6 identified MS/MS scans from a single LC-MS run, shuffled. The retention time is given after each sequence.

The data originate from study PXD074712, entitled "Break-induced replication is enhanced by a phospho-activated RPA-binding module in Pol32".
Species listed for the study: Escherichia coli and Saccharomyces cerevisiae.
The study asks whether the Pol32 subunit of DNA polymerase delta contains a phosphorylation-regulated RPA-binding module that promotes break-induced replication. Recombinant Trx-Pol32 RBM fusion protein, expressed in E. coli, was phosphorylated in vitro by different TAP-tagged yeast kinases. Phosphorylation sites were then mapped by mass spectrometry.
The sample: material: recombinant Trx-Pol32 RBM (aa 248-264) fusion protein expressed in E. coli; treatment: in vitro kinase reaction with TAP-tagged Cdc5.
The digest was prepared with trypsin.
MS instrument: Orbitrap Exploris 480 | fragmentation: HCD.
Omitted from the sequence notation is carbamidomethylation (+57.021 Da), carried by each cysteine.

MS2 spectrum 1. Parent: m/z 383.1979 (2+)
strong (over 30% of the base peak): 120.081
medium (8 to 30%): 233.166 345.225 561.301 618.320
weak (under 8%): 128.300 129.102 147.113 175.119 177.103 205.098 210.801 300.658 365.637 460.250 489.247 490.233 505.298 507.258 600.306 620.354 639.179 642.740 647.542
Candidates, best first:
#1 FGTDGIR: secure
Explained peaks:
175.119  y1
345.225  y3
460.250  y4
561.301  y5
618.320  y6
205.098  b2
600.306  y6-H2O
300.658  y6-H2O++
177.103  a2
120.081  imm. F
RT: 21.7 min

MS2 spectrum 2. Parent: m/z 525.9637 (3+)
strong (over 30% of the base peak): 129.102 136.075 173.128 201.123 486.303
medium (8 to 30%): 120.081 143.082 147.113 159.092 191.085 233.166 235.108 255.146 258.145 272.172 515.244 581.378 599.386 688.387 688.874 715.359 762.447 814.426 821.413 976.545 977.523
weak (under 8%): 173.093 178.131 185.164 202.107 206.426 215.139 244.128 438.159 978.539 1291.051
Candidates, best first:
#1 SLGVDKDVYLTIPR: secure
Explained peaks:
272.172  y2
486.303  y4
599.386  y5
762.447  y6
976.545  y8
688.387  y12++
201.123  b2
258.145  b3
715.359  b7
814.426  b8
255.146  y2-NH3
581.378  y5-H2O
173.128  a2
215.139  int. LT
244.128  int. DK
136.075  imm. Y
RT: 37.5 min

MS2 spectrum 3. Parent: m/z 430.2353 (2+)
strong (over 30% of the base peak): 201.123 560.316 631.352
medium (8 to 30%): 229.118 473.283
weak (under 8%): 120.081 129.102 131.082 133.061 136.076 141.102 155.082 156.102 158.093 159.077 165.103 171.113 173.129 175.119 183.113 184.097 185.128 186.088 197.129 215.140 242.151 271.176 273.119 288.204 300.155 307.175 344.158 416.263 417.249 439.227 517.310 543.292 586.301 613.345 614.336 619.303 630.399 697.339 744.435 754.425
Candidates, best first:
#1 DLASGQIR: secure
Explained peaks:
175.119  y1
288.204  y2
416.263  y3
473.283  y4
560.316  y5
631.352  y6
744.435  y7
229.118  b2
300.155  b3
158.093  y1-NH3
271.176  y2-NH3
543.292  y5-NH3
613.345  y6-H2O
307.175  y6-H2O++
201.123  a2
131.082  int. AS-CO
159.077  int. AS
185.128  int. LA
186.088  int. GQ
242.151  int. QI
273.119  int. SGQ
344.158  int. ASGQ
RT: 21.6 min

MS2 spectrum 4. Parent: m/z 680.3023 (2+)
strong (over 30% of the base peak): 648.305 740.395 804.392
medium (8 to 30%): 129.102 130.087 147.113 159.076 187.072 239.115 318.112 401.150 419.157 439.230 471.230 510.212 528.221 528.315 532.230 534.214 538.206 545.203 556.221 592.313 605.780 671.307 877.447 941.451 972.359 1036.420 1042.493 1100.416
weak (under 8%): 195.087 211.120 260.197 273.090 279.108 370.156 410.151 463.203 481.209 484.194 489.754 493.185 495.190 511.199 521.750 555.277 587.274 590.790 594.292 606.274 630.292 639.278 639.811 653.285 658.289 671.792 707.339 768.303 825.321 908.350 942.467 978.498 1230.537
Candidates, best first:
#1 DAMTHPDGM[Oxidation]QIK: secure
Explained peaks:
147.113  y1
260.197  y2
592.313  y5
707.339  y6
804.392  y7
941.451  y8
471.230  y8++
1042.493  y9
521.750  y9++
587.274  y10++
187.072  b2
318.112  b3
419.157  b4
556.221  b5
768.303  b7
825.321  b8
972.359  b9
1100.416  b10
129.102  y1-H2O
130.087  y1-NH3
528.315  y5-CH4SO
740.395  y7-CH4SO
877.447  y8-CH4SO
439.230  y8-CH4SO++
978.498  y9-CH4SO
489.754  y9-CH4SO++
555.277  y10-CH4SO++
401.150  b4-H2O
538.206  b5-H2O
1036.420  b10-CH4SO
159.076  a2
528.221  a5
648.305  prec-CH4SO++
671.307  prec-H2O++
671.792  prec-NH3++
211.120  int. TH-CO
239.115  int. TH
370.156  int. MTH
545.203  int. PDGM[Oxidation]Q
658.289  int. PDGM[Oxidation]QI
RT: 18.6 min

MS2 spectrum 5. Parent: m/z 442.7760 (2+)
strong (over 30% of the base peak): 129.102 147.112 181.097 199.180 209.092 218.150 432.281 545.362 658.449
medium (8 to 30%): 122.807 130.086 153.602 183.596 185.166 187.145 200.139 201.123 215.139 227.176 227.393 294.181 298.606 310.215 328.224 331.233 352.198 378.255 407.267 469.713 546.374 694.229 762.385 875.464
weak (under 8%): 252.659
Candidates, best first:
#1 EPLITLAK: secure
Explained peaks:
147.112  y1
218.150  y2
331.233  y3
432.281  y4
545.362  y5
658.449  y6
378.255  y7++
129.102  y1-H2O
130.086  y1-NH3
200.139  y2-H2O
201.123  y2-NH3
209.092  b2-H2O
187.145  int. IT-CO
199.180  int. LI-CO
215.139  int. IT
227.176  int. LI
310.215  int. LIT-H2O
328.224  int. LIT
RT: 31.4 min

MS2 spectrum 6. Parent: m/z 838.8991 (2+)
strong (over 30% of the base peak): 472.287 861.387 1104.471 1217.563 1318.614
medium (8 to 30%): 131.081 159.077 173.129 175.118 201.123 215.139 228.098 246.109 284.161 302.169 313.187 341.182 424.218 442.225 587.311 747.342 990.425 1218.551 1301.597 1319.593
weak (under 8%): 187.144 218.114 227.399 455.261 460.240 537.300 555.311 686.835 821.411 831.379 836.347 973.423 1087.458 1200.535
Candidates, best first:
#1 SASLTLNENCDPTVR: secure
Explained peaks:
175.118  y1
472.287  y4
587.311  y5
747.342  y6
861.387  y7
990.425  y8
1104.471  y9
1217.563  y10
1318.614  y11
159.077  b2
246.109  b3
460.240  b5
455.261  y4-NH3
1087.458  y9-NH3
1200.535  y10-NH3
1301.597  y11-NH3
228.098  b3-H2O
341.182  b4-H2O
442.225  b5-H2O
555.311  b6-H2O
131.081  a2
218.114  a3
173.129  int. SL-CO
187.144  int. LT-CO
201.123  int. SL
215.139  int. LT
284.161  int. SLT-H2O
302.169  int. SLT
RT: 29.1 min